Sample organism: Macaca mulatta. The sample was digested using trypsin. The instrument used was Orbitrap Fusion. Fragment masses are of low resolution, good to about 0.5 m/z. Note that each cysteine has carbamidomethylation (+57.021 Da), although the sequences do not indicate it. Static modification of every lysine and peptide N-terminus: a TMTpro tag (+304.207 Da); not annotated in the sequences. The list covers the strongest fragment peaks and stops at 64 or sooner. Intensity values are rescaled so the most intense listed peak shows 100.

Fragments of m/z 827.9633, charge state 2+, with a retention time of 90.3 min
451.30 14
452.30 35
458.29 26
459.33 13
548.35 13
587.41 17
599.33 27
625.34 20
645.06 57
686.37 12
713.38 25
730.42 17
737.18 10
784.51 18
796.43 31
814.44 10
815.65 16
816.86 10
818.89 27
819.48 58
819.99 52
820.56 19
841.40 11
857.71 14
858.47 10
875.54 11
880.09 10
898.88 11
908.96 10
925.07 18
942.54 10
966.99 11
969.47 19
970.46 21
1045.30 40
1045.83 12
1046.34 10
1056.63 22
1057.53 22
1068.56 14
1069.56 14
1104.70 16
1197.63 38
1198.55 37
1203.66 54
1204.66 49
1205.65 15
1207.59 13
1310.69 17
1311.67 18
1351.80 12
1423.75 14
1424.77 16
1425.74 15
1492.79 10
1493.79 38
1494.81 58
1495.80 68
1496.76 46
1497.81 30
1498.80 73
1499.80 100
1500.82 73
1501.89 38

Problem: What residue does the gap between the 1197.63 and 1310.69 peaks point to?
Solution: Observed difference: 113.06. Matching residue: leucine or isoleucine (L/I). Residue mass: 113.08.

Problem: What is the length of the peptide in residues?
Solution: 11 residues long.

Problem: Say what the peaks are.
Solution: 458.29 -> y4+; 587.41 -> y5+; 686.37 -> y6+; 814.44 -> y7+; 942.54 -> y8+; 1056.63 -> y9+; 1203.66 -> y10+; 452.30 -> b1+; 599.33 -> b2+; 713.38 -> b3+; 841.40 -> b4+; 969.47 -> b5+; 1068.56 -> b6+; 1197.63 -> b7+; 1310.69 -> b8+; 1423.75 -> b9+; 818.89 -> precursor-H2O++; 1204.66 -> y10+ isotope

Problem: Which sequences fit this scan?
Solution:
#1 FFNQQVEILGR: 0.99

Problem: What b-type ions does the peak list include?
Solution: b1, b2, b3, b4, b5, b6, b7, b8 and b9.

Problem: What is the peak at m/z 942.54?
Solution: That peak, m/z 942.54, is y8+: the last 8 residues (QQVEILGR), charge 1+.

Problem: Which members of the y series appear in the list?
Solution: y4, y5, y6, y7, y8, y9 and y10.

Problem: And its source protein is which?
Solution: Zona pellucida binding protein (ZPBP, A0A5F7Z7R6), residues 288 to 298.